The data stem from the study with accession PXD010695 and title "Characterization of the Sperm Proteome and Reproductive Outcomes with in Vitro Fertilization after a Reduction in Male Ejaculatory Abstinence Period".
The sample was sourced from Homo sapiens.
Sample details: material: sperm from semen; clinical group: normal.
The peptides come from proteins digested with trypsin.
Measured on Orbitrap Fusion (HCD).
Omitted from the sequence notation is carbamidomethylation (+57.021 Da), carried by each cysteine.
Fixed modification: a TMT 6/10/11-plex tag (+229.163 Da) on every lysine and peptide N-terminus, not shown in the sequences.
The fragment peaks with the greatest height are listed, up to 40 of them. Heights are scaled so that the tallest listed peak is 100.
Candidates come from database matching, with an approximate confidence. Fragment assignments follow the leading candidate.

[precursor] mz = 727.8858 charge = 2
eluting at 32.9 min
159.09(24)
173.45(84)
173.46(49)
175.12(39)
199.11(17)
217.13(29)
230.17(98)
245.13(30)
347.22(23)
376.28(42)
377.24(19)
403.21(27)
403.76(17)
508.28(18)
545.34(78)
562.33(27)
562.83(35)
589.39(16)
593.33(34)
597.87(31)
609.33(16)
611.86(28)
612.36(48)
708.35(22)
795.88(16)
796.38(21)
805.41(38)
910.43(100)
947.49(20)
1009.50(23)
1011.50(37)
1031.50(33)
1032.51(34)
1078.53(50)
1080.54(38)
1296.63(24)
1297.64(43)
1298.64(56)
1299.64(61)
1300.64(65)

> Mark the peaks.
175.12: y1 +R
545.34: y5
947.49: y8 +TWD
1078.53: y9 +M
377.24: b1 +F
508.28: b2 +M
609.33: b3 +T
910.43: b5 +WD
1009.50: b6 +V
1080.54: b7 +A
245.13: y2-NH3
159.09: imm W
230.17: tag ion

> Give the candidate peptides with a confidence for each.
FMTWDVALSR
Confidence in the match: almost certain
Apparently also in the isolation window: AVVHGILM(+15.99)GVPVPFPIPEPDGCK (4+), giving y1 376.28, y3 593.33, y4 708.35, y5 805.41, y7 1031.50